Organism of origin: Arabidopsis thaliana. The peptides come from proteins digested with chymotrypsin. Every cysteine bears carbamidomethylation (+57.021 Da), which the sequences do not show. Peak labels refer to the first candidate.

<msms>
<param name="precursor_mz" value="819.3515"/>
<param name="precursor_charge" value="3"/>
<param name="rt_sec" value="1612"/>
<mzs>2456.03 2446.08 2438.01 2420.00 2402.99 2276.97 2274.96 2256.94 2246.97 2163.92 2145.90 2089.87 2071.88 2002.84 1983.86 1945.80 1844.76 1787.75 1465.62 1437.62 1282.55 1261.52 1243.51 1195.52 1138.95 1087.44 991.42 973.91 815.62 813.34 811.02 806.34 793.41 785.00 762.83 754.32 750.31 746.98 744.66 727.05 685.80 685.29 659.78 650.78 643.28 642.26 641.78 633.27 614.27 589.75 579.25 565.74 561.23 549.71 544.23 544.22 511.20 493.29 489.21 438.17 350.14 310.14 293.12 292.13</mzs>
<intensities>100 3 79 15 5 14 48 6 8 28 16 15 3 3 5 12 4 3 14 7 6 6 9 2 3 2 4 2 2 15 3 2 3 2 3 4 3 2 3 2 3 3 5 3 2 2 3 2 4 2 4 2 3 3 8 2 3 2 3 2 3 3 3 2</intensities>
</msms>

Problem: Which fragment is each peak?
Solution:
ion	m/z
y2 +QY	310.14
y8	806.34
y10 +GQ	991.42
y12 +GF	1195.52
y13 +S	1282.55
y13 2+	641.78
y14 2+ +S	685.29
b3 +SGF	292.13
b6 +GQH	614.27
b12	1087.44
b12 2+	544.23
b14 +SS	1261.52
b15 2+ +G	659.78
b16 +F	1465.62
b19 +GQH	1787.75
b20 +G	1844.76
b21 +T	1945.80
b22 +G	2002.84
b23 +S	2089.87
b25 +GQ	2274.96
y2-NH3	293.12
y3-NH3	350.14
y11-NH3 2+	561.23
y12-NH3 2+	589.75
y13-NH3 2+	633.27
b14-H2O	1243.51
b15-H2O 2+	650.78
b23-H2O	2071.88
b25-H2O	2256.94
a16	1437.62
a25	2246.97
parent-H2O 3+	813.34
parent	2456.03

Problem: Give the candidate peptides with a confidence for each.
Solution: SGFGQHGSGSGQSSGFGQHGTGSGQY (confidence 99%)